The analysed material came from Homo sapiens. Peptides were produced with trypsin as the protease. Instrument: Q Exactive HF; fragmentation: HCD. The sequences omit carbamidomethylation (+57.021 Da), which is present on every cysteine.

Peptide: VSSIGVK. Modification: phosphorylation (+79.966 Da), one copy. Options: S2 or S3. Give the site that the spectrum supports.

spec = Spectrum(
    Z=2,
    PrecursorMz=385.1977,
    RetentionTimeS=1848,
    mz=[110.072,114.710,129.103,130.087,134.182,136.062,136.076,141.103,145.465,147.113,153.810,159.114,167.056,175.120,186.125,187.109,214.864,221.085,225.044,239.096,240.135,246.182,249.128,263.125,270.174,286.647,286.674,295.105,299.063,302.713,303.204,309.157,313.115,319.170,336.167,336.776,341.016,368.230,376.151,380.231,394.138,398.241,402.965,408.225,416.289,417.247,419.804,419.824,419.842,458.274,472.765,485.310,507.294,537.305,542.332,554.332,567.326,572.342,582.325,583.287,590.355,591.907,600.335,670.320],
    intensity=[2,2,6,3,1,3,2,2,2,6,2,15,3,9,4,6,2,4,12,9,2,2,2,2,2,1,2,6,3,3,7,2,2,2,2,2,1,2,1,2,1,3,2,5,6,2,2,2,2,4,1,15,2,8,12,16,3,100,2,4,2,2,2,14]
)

The modification is located at S3, i.e. VSS[Phospho]IGVK. The ion evidence from b2 at 187.109 and y5 at 583.287 matches a modified S3 and not a modification on S2.

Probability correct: 95%
Interpreted peaks:
ion	m/z
y6-H3PO4	572.342
y5-H3PO4	485.310
a2	159.114
y6	670.320
y3	303.204
b2	187.109
y1-H2O	129.103
y4	416.289
y1	147.113
y5	583.287
y1-NH3	130.087
y6-H3PO4²⁺	286.674
y2	246.182